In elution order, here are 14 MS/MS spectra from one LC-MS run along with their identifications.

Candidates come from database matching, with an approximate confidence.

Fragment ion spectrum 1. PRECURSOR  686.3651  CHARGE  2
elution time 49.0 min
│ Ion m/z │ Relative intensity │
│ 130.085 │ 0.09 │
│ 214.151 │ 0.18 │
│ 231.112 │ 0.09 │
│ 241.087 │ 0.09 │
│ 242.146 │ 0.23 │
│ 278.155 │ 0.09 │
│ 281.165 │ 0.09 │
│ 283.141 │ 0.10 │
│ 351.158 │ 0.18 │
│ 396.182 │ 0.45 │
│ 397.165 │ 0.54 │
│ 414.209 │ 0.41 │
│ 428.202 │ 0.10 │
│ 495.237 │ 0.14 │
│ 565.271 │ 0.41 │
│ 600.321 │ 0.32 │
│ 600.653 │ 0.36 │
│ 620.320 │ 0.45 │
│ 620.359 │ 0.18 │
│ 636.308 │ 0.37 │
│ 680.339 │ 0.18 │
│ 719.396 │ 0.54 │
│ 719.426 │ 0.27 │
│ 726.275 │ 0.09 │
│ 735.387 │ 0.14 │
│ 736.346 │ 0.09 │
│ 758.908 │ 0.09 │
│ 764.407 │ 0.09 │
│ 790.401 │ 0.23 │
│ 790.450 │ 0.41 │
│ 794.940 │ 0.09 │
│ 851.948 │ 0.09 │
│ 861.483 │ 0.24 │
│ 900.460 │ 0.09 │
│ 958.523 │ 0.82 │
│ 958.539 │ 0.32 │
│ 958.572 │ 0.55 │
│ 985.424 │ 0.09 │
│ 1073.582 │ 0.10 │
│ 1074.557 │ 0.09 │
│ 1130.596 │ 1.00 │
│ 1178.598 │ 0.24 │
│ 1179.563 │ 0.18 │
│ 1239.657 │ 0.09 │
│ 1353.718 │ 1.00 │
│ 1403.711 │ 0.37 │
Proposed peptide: QLGDPAAVGSTVTR
Confidence: strong, 90%
Formula: C57H98N18O21
Organism: Fasciola hepatica
Matched peaks:
719.396 y7
790.450 y8
861.483 y9
958.539 y10
1073.582 y11
1130.596 y12
242.146 b2
414.209 b4
281.165 b3-H2O
396.182 b4-H2O
397.165 b4-NH3
565.271 b6-NH3
636.308 b7-NH3
214.151 a2

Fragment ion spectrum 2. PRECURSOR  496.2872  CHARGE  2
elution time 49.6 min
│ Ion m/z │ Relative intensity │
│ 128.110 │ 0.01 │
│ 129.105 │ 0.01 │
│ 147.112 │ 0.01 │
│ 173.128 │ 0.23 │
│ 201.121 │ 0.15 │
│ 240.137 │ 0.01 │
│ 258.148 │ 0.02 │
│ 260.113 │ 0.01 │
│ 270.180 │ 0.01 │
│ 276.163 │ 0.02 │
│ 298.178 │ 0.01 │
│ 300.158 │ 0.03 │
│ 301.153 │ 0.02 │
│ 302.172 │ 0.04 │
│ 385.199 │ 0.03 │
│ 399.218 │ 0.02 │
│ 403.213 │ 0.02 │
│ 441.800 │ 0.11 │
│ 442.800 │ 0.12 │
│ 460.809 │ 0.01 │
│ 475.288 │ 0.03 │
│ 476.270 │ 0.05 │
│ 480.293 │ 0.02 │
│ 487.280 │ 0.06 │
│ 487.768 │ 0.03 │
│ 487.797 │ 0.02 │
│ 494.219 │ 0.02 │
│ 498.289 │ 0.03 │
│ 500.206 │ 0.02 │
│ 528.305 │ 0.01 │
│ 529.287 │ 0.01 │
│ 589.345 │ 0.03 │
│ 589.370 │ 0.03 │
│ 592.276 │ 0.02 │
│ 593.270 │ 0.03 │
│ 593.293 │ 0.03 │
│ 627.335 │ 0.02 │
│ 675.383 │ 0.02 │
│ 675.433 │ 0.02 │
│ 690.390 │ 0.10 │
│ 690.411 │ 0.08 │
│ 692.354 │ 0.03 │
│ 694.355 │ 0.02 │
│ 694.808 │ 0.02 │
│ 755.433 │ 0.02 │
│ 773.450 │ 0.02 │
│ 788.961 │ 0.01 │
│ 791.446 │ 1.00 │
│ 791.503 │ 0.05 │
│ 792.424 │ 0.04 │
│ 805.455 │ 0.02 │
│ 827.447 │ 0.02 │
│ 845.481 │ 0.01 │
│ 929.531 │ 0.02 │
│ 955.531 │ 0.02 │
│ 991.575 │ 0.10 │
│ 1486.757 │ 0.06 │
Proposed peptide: TVTTLSLEK
Confidence: very strong, 99%
Formula: C43H78N10O16
Organism: Fasciola hepatica
Matched peaks:
147.112 y1
476.270 y4
589.345 y5
690.411 y6
791.446 y7
201.121 b2
302.172 b3
403.213 b4
258.148 y2-H2O
773.450 y7-H2O
385.199 b4-H2O
498.289 b5-H2O
827.447 b8-H2O
173.128 a2
487.280 p-H2O^2
487.768 p-NH3^2

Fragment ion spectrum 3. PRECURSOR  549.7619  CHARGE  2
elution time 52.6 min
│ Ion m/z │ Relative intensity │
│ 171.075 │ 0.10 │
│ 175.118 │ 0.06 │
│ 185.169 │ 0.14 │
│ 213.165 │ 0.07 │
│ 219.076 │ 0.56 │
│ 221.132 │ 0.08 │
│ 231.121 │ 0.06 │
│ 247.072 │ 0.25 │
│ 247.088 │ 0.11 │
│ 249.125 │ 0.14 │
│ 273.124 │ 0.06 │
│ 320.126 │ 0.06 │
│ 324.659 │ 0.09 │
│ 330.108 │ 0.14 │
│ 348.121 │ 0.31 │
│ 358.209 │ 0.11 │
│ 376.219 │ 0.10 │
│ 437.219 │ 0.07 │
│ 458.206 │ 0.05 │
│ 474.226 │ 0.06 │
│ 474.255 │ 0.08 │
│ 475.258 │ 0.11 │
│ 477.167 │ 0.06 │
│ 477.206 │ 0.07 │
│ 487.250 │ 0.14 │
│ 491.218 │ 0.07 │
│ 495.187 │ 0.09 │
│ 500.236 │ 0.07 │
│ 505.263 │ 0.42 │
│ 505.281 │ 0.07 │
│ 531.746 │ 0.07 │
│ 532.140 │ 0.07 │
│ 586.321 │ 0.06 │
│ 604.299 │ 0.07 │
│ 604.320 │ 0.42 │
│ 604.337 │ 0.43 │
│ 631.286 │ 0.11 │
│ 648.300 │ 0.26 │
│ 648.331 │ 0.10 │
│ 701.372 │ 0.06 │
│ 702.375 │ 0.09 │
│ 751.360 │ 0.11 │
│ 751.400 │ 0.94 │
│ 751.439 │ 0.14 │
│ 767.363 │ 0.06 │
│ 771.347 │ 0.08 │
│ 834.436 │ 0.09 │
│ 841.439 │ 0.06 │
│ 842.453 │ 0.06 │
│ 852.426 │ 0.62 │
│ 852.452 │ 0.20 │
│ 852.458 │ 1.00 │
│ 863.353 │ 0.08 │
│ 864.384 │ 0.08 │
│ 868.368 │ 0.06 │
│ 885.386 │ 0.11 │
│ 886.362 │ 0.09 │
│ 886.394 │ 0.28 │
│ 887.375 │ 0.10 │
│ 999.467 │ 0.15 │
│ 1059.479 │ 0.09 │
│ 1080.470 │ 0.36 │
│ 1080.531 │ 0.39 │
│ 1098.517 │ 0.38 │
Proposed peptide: DMTFVEQTK
Confidence: very strong, 99%
Formula: C47H75N11O17S
Organism: Fasciola hepatica
Matched peaks:
376.219 y3
505.263 y4
604.337 y5
751.400 y6
852.452 y7
247.072 b2
348.121 b3
495.187 b4
358.209 y3-H2O
487.250 y4-H2O
586.321 y5-H2O
834.436 y7-H2O
330.108 b3-H2O
219.076 a2
320.126 a3
1098.517 p

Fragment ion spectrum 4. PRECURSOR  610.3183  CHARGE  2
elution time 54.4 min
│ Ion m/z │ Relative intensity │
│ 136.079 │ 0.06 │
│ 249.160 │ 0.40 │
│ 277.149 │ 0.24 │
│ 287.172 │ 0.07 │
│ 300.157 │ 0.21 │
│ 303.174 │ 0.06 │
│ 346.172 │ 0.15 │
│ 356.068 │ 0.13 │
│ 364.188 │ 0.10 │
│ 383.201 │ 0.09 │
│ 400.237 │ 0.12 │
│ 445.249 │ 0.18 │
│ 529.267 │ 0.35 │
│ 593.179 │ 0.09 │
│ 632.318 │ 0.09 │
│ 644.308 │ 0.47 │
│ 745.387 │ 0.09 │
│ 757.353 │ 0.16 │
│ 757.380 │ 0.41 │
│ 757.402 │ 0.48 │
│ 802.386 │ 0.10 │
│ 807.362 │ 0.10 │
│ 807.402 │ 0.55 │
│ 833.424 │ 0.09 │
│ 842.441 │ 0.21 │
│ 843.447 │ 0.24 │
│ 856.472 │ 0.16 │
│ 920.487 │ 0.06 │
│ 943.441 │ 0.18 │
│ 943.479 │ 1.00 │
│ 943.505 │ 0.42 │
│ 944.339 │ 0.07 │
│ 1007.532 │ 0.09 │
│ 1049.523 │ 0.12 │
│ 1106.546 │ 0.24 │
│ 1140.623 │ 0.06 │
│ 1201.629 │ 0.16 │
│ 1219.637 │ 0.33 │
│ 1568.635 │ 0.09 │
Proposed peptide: IYSVIDEPQR
Confidence: very strong, 99%
Formula: C54H86N14O18
Organism: Fasciola hepatica
Matched peaks:
303.174 y2
400.237 y3
529.267 y4
644.308 y5
757.380 y6
943.479 y8
1106.546 y9
364.188 b3
383.201 y3-NH3
346.172 b3-H2O
445.249 b4-H2O
802.386 b7-H2O
249.160 a2
136.079 Imm-Y

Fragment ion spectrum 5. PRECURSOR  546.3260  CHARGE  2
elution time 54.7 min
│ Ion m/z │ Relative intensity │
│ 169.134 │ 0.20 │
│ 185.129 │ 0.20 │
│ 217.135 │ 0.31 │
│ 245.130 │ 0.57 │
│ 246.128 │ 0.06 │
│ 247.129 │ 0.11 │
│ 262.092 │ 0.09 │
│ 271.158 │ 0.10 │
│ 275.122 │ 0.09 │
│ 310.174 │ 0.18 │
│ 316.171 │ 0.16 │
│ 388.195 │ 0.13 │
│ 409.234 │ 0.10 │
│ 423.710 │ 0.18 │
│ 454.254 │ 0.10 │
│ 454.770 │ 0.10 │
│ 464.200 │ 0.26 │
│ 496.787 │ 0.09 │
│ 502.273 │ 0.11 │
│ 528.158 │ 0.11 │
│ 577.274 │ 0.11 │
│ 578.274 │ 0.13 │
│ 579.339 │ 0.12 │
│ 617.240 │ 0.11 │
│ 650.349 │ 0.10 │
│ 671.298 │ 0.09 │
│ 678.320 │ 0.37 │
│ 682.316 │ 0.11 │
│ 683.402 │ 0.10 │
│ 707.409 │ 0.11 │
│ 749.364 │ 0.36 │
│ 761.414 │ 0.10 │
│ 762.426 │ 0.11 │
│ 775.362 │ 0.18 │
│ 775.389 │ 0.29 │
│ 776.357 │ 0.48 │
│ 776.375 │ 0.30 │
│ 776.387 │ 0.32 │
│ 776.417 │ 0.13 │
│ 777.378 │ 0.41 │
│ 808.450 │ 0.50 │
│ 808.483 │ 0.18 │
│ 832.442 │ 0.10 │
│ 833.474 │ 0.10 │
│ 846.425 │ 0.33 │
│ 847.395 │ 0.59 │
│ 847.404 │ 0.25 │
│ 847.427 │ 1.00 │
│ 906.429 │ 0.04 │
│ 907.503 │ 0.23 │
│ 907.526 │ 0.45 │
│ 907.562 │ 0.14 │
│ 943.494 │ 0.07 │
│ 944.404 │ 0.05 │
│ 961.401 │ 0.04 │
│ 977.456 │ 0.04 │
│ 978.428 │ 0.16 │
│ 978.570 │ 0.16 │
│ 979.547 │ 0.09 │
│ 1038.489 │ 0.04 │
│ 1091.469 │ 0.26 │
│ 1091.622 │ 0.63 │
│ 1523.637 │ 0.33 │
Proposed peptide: IAVTQAVVYK
Confidence: strong, 90%
Formula: C51H86N12O14
Organism: Fasciola hepatica
Matched peaks:
310.174 y2
579.339 y5
707.409 y6
808.450 y7
907.526 y8
978.570 y9
185.129 b2
683.402 b7

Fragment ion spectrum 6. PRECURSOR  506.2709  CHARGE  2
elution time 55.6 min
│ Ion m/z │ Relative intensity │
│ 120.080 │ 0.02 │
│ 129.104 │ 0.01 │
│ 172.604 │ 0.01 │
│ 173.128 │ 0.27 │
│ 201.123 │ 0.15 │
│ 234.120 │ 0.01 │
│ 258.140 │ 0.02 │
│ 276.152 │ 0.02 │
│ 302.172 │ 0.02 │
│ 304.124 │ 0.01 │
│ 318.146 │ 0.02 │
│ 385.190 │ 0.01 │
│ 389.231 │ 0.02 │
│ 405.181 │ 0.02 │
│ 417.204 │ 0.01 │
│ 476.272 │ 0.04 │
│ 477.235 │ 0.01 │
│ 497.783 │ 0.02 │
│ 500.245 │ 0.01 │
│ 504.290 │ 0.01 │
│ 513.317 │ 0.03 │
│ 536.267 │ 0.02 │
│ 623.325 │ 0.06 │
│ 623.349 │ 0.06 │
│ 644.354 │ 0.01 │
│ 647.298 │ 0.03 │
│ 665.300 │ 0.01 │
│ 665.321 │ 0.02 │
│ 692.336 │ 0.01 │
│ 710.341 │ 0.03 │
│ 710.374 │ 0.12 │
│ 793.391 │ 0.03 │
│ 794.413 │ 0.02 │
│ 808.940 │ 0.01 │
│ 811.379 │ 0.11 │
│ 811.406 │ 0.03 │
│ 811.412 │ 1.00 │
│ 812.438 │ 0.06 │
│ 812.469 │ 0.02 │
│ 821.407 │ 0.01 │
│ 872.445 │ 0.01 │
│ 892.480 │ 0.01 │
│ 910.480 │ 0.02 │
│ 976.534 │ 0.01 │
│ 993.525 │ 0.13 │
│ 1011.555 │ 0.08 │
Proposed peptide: TVTSFSLEK
Confidence: very strong, 99%
Formula: C45H74N10O16
Organism: Fasciola hepatica
Matched peaks:
276.152 y2
476.272 y4
623.349 y5
710.374 y6
811.412 y7
910.480 y8
201.123 b2
302.172 b3
536.267 b5
258.140 y2-H2O
892.480 y8-H2O
173.128 a2
477.235 internal FSLE
120.080 Imm-F

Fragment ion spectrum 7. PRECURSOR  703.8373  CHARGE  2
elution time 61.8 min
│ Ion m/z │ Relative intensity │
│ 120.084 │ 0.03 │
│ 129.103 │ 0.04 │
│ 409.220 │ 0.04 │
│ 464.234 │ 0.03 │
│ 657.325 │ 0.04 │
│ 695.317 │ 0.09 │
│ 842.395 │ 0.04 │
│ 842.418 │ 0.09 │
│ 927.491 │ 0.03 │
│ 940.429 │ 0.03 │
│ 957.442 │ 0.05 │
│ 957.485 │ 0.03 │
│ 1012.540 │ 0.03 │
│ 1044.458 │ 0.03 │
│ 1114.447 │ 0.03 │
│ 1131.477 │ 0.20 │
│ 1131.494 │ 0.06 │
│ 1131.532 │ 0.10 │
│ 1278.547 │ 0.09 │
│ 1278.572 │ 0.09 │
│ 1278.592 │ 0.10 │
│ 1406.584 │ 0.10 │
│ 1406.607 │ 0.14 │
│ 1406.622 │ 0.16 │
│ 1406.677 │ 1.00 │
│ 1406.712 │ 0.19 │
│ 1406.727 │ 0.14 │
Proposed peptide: KFSSDANTFFSR
Confidence: very strong, 99%
Formula: C63H91N17O20
Organism: Fasciola hepatica
Matched peaks:
409.220 y3
657.325 y5
842.418 y7
957.442 y8
1044.458 y9
1131.494 y10
1278.572 y11
940.429 y8-NH3
695.317 p-NH3^2

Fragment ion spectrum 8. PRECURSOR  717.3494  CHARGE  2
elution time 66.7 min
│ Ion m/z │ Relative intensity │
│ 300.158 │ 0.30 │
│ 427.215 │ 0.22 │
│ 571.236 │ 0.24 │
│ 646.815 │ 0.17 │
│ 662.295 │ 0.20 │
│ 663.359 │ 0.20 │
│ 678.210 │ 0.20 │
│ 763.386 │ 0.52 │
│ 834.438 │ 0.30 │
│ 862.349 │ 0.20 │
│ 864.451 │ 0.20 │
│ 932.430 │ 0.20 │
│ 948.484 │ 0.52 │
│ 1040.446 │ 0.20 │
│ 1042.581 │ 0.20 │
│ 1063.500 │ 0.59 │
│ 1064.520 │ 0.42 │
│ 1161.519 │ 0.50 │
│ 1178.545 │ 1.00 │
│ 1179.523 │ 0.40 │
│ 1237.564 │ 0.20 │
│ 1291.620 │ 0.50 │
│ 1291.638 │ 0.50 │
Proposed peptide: AALDDNATEC[+57.0215]ILK
Confidence: strong, 90%
Formula: C59H100N16O23S
Organism: Fasciola hepatica
Matched peaks:
834.438 y7
948.484 y8
1063.500 y9
1178.545 y10
1291.620 y11
1161.519 y10-NH3

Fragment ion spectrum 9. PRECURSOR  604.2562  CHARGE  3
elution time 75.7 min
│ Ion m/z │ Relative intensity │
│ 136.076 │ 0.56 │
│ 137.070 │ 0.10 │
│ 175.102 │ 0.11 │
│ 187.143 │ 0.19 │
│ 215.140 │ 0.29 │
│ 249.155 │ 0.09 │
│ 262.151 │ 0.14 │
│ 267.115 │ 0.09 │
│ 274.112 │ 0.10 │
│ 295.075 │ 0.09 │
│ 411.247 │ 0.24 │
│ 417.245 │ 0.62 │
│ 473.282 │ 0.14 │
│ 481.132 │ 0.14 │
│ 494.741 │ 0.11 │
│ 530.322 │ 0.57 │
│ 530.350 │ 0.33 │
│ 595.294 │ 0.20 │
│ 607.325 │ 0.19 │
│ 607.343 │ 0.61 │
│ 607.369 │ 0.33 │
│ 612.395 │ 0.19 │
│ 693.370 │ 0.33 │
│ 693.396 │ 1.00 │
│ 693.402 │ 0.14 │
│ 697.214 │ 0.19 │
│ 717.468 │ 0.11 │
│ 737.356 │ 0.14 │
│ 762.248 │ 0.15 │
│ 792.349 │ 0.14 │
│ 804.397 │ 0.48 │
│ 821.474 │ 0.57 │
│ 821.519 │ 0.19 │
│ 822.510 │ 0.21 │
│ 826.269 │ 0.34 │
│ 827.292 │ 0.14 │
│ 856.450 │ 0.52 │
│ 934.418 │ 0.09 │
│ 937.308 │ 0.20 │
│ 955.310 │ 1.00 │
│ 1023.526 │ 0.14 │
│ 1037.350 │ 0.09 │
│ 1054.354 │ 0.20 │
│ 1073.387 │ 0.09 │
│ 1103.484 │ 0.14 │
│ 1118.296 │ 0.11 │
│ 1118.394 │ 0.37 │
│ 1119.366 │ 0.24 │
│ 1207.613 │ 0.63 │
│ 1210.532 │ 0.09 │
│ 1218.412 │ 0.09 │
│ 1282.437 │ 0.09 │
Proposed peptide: M[+15.9949]M[+15.9949]GETDEEYYLIER
Confidence: very strong, 99%
Formula: C76H115N17O30S2
Matched peaks:
417.245 y3
530.322 y4
693.396 y5
856.450 y6
295.075 b2
697.214 b6
826.269 b7
955.310 b8
937.308 b8-H2O
136.076 Imm-Y

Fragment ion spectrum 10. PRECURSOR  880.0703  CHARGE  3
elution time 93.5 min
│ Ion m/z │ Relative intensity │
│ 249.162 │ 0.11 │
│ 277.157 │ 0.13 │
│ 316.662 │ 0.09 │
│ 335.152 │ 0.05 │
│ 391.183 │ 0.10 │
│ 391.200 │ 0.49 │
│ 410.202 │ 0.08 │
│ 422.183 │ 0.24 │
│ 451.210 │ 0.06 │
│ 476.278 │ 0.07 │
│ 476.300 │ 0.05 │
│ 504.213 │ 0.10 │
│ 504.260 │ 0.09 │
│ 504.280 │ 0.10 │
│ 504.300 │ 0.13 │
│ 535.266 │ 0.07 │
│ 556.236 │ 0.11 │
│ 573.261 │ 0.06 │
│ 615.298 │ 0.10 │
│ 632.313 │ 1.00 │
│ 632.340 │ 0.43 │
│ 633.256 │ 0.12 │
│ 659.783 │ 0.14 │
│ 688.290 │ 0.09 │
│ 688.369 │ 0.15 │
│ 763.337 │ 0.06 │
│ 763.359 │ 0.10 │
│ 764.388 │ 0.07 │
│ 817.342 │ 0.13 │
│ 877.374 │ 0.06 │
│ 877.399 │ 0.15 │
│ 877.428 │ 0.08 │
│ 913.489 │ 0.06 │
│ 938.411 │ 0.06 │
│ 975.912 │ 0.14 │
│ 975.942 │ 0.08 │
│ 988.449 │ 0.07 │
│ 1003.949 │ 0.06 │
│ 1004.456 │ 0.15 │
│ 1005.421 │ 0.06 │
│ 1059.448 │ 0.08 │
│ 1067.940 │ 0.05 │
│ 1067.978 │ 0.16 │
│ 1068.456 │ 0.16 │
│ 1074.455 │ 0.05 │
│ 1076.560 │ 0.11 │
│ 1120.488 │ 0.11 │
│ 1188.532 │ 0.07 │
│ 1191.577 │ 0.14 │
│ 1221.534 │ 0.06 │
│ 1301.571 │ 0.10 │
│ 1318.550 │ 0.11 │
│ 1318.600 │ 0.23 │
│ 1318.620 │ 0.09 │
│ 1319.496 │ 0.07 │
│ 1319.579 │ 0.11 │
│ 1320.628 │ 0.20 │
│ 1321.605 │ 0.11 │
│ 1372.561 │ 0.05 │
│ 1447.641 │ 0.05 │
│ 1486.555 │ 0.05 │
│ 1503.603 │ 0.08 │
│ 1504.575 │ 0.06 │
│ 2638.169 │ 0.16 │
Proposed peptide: LYNLPSPQYDEPTDQNMPISC[+57.0215]R
Confidence: very strong, 99%
Formula: C113H172N30O39S2
Organism: Fasciola hepatica
Matched peaks:
335.152 y2
422.183 y3
535.266 y4
632.313 y5
316.662 y5^2
763.359 y6
877.399 y7
1120.488 y9
1221.534 y10
1318.600 y11
1447.641 y12
975.912 y16^2
1067.978 y18^2
277.157 b2
391.200 b3
504.280 b4
688.369 b6
913.489 b8
1076.560 b9
1191.577 b10
1320.628 b11
615.298 y5-NH3
988.449 y8-NH3
1301.571 y11-NH3
1059.448 y18-NH3^2
249.162 a2
410.202 internal PSPQ
504.213 internal PQYD
556.236 internal PTDQN
633.256 internal PQYDE

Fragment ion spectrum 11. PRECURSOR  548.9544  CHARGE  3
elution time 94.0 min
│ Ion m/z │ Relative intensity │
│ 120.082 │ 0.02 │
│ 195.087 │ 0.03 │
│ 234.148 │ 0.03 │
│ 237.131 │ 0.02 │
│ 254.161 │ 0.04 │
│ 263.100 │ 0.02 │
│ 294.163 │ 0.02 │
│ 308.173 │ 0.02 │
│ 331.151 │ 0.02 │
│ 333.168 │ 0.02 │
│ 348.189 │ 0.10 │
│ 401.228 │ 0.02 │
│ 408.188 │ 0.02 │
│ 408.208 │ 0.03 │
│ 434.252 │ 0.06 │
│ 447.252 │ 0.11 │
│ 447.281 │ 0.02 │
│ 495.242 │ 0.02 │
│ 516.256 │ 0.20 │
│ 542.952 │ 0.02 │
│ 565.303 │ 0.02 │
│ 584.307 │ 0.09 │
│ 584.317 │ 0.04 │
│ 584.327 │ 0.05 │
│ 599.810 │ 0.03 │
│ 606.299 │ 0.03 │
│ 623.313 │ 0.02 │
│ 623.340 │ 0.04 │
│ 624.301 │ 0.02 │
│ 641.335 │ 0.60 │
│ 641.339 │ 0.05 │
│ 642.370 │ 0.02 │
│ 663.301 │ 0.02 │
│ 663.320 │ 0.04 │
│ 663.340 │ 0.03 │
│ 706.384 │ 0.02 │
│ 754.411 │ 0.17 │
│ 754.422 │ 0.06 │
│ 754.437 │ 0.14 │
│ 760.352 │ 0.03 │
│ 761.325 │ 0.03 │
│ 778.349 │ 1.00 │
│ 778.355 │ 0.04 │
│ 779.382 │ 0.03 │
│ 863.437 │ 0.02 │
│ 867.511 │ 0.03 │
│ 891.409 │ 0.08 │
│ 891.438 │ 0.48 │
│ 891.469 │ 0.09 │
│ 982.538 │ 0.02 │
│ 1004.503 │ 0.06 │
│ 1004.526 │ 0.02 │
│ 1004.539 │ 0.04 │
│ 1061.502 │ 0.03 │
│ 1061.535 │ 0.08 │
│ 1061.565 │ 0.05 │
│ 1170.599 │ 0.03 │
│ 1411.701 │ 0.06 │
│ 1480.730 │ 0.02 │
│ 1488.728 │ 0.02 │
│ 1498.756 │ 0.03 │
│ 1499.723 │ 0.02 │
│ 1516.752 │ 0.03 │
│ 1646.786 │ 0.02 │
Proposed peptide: RPFDFDLLGHVNSK
Confidence: very strong, 99%
Formula: C75H113N21O21
Organism: Fasciola hepatica
Matched peaks:
234.148 y2
348.189 y3
447.252 y4
584.317 y5
641.335 y6
754.422 y7
867.511 y8
434.252 y8^2
982.538 y9
565.303 y10^2
1488.728 y13
254.161 b2
401.228 b3
516.256 b4
663.320 b5
778.349 b6
891.438 b7
1004.526 b8
1061.535 b9
599.810 b10^2
1411.701 b12
1498.756 b13
624.301 y6-NH3
237.131 b2-NH3
760.352 b6-H2O
761.325 b6-NH3
1480.730 b13-H2O
863.437 a7
542.952 p-H2O^3
195.087 internal GH
263.100 internal FD
308.173 internal LGH
120.082 Imm-F

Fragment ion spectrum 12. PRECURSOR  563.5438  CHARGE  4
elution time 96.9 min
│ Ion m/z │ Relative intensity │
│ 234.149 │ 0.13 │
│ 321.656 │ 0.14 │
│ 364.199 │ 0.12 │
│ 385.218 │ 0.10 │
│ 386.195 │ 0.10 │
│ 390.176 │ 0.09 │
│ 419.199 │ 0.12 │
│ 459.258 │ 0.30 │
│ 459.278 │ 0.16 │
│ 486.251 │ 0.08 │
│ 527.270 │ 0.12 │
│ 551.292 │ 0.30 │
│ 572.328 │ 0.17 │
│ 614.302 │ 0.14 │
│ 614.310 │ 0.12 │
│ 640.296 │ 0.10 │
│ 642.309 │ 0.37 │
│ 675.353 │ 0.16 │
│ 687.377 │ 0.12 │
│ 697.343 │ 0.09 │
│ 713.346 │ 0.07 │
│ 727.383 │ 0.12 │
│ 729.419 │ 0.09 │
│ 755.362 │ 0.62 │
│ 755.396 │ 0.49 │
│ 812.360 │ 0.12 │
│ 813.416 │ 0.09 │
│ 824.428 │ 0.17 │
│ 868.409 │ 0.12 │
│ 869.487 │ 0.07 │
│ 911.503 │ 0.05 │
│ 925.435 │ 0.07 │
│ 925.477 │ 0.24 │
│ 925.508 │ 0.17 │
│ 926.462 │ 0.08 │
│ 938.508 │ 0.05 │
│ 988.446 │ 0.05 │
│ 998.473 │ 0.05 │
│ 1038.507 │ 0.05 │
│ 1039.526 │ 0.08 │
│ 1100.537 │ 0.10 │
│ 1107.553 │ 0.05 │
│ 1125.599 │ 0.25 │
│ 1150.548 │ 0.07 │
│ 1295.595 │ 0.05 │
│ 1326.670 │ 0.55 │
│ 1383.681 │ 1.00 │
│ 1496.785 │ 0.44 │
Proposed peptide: DIRPC[+57.0215]LLGPEYLHDIPQSK
Confidence: very strong, 99%
Formula: C100H159N27O30S
Organism: Fasciola hepatica
Matched peaks:
234.149 y2
459.258 y4
687.377 y6
824.428 y7
1326.670 y11
1383.681 y12
1496.785 y13
385.218 b3
642.309 b5
321.656 b5^2
755.396 b6
925.477 b8
614.310 a5

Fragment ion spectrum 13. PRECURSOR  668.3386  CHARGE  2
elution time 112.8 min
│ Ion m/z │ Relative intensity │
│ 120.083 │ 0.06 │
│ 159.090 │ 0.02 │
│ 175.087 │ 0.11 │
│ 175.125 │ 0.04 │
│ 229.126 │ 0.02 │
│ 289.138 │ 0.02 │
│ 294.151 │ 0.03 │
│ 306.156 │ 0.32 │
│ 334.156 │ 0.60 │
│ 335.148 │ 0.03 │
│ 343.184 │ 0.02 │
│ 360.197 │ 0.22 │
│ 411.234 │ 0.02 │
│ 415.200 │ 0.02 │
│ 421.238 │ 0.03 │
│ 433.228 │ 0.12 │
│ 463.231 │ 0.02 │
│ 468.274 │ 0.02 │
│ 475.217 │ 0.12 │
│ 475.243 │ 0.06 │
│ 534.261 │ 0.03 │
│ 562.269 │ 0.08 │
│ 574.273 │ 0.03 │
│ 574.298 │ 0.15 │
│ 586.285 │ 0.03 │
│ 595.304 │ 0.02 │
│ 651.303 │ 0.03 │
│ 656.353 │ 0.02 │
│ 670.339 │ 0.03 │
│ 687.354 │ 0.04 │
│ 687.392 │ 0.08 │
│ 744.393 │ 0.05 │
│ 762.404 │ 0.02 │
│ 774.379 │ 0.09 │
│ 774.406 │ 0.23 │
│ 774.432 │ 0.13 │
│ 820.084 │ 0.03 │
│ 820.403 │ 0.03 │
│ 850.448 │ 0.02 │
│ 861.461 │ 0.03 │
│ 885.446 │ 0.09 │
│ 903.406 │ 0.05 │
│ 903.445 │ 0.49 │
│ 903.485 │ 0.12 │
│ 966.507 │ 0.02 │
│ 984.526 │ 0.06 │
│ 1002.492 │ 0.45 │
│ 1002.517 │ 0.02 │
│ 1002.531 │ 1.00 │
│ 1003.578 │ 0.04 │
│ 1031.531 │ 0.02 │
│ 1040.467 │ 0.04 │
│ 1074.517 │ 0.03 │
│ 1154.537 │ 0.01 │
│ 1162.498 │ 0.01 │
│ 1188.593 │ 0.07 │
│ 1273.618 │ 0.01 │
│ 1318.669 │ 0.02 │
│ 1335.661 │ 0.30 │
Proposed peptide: FWVESLVDGQR
Confidence: very strong, 99%
Formula: C61H90N16O18
Organism: Fasciola hepatica
Matched peaks:
360.197 y3
475.217 y4
574.298 y5
774.406 y7
903.445 y8
1002.517 y9
1188.593 y10
334.156 b2
433.228 b3
562.269 b4
861.461 b7
670.339 y6-NH3
885.446 y8-H2O
984.526 y9-H2O
586.285 y10-NH3^2
306.156 a2
1335.661 p
120.083 Imm-F
159.090 Imm-W

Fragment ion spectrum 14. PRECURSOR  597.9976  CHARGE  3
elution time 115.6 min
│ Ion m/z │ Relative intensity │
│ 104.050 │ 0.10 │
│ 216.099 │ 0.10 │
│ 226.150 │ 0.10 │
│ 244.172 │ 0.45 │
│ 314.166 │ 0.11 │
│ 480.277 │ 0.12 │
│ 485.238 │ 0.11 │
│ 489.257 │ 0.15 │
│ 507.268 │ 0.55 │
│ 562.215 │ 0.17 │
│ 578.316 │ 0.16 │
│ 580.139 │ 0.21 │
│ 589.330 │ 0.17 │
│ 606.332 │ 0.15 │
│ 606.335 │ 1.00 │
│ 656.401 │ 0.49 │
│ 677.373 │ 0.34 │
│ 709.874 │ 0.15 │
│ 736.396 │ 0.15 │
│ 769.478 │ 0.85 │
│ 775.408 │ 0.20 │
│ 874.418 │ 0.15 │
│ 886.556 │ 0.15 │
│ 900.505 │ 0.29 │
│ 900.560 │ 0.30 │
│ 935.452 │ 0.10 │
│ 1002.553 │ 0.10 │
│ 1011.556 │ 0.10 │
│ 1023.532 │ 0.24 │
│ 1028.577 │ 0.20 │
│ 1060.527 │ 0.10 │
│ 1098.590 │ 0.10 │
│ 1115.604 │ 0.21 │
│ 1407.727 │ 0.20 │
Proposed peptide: AHALNVASQMIAEVIPK
Confidence: strong, 90%
Formula: C79H134N22O23S
Organism: Fasciola hepatica
Matched peaks:
656.401 y6
769.478 y7
900.505 y8
1028.577 y9
1115.604 y10
507.268 b5
606.335 b6
677.373 b7
1011.556 y9-NH3
1098.590 y10-NH3
489.257 b5-H2O
216.099 internal SQ
104.050 Imm-M

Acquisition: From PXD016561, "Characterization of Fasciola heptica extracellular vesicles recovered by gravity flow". Derived from Fasciola hepatica. Sample details: material: extracellular vesicles from excretory-secretory products; time: adult stage, 5 h culture; extract: gravity flow dialysis isolation. The proteins underwent trypsin digestion.